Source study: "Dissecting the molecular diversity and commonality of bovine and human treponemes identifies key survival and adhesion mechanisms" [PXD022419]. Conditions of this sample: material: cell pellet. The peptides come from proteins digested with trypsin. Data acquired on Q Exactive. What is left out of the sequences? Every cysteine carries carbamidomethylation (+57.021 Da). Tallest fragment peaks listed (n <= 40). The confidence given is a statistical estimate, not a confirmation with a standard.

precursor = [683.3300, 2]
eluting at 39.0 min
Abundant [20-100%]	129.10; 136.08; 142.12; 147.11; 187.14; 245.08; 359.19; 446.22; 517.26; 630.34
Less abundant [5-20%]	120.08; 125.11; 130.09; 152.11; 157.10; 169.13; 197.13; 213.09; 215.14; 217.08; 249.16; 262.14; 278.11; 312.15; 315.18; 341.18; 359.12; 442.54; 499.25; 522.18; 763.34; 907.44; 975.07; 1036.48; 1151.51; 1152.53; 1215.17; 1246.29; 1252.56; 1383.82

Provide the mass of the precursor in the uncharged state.
1364.645 Da; that is (m/z − 1.00728) times 2.

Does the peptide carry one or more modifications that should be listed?
No modifications to list.

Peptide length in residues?
Residue count: 12.

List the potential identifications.
1) LTDENYIASPDK (0.99)

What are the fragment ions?
y1 +K 147.11, y2 +D 262.14, y3 +P 359.19, y4 +S 446.22, y5 +A 517.26, y6 +I 630.34, y8 +NY 907.44, y9 +E 1036.48, y10 +D 1151.51, y11 +T 1252.56, b2 +LT 215.14, y1-H2O 129.10, y1-NH3 130.09, y3-H2O 341.18, y5-H2O 499.25, b2-H2O 197.13, b3-H2O 312.15, a2 187.14, int(PD) 213.09, int(TD) 217.08, int(DE) 245.08, int(NY) 278.11, int(DEN) 359.12, int(DENY) 522.18, imm. Y 136.08

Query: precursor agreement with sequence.
m/z calculated: 683.3303. Resulting error: -0.4 ppm.

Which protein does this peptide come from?
TonB-dependent receptor (HMPREF9195_01550, A0AA87NL83, Treponema medium), residues 595 to 606.

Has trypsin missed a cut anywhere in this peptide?
Missed cleavages: none.